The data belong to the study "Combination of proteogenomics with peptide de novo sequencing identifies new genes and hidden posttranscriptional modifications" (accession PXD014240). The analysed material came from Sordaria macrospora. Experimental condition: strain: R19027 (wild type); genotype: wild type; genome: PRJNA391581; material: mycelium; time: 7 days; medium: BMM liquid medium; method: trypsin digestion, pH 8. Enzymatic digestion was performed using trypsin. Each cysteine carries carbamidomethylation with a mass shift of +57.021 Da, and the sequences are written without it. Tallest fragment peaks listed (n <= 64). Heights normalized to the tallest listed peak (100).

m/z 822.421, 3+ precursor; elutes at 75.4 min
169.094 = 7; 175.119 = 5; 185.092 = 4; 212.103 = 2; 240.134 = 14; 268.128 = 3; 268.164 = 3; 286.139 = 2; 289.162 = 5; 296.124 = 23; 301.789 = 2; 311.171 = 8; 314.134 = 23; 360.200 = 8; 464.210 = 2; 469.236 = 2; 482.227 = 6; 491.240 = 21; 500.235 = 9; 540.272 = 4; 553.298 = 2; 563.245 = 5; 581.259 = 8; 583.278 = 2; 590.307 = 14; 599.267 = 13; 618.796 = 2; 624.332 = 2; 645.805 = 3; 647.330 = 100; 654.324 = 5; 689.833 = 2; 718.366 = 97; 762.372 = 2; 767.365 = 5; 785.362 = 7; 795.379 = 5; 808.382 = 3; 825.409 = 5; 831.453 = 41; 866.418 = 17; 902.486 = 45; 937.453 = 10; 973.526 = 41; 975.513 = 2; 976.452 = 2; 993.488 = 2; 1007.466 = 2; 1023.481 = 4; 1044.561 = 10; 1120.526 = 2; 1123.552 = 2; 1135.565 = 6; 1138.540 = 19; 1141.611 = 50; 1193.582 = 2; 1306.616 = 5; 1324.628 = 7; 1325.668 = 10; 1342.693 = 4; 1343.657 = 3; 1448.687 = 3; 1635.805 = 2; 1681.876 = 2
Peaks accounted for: 175.119 = y1+, 289.162 = y2+, 360.200 = y3+, 491.240 = y4+, 590.307 = y5+, 647.330 = y6+, 718.366 = y7+, 831.453 = y8+, 902.486 = y9+, 973.526 = y10+, 1044.561 = y11+, 1141.611 = y12+, 1342.693 = y14+, 500.235 = b5+, 785.362 = b8+, 1123.552 = b12+, 1324.628 = b14+, 1325.668 = y14-NH3+, 169.094 = b2-H2O+, 482.227 = b5-H2O+, 767.365 = b8-H2O+, 1306.616 = b14-H2O+, 185.092 = internal PS, 212.103 = internal NP, 240.134 = internal PAA, 268.128 = internal PST-H2O, 268.164 = internal PVA, 286.139 = internal PST, 296.124 = internal PSE-H2O, 311.171 = internal PAAA, 314.134 = internal PSE, 553.298 = internal PSTPVA, 599.267 = internal PSEPST
Putative IDs: {"SVPSEPSTPVAASNPAAAIAGVMANR": 0.99}
PTMs: none | Theoretical neutral mass: 2464.2380 Da | Bond coverage: 15 of 25 | Protein: Actin cytoskeleton-regulatory complex protein SLA1 (SMACR_00471, A0A8S9A407) | Protein positions: 167-192 | Taxon: Sordaria macrospora | Neutral mass: 2464.241 Da | Order not fixed by the main ion series: S1-E5, P6-T8, P9-A12, S13-N14